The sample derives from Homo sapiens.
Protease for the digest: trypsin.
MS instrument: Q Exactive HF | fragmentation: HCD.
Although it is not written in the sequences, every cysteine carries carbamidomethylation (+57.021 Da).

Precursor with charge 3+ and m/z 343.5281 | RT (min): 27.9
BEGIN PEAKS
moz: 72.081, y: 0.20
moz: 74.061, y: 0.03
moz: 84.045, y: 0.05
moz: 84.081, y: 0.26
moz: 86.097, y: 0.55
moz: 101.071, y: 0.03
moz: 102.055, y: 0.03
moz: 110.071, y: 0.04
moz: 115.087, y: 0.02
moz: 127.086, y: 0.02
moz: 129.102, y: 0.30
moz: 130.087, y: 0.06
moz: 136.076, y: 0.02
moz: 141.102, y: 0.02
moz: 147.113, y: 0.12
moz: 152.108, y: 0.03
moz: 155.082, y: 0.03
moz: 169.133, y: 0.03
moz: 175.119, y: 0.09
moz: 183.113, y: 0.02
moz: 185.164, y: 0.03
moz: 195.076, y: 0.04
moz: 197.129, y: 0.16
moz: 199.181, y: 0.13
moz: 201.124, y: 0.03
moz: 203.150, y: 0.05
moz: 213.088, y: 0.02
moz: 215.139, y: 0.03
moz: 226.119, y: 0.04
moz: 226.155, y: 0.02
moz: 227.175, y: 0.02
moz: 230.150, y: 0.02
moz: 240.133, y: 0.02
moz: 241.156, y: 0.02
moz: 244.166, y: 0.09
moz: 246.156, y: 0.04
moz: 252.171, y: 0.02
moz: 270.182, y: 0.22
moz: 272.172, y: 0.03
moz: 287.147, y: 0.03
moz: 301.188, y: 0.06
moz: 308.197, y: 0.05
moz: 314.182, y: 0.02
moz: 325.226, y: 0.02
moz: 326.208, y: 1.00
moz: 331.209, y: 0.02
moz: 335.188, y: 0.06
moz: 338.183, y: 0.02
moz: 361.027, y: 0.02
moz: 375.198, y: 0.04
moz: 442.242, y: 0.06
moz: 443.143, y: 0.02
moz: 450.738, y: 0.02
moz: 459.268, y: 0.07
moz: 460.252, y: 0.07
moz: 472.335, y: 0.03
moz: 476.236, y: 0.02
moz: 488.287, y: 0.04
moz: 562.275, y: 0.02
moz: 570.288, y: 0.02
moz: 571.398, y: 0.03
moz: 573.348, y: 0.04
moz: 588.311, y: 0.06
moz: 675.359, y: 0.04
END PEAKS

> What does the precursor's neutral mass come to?
The calculation (m/z − 1.00728) × 3 returns 1027.562 Da.

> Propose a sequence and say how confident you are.
KPQLSHYR 99%

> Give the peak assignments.
immonium Q-17 = 84.045 | immonium K-17 = 84.081 | immonium L/I = 86.097 | immonium Q = 101.071 | immonium H = 110.071 | immonium Y = 136.076 | y1 = 175.119 | b2 = 226.155 | y2 = 338.183 | y7(2+) = 450.738 | y4 = 562.275 | y5 = 675.359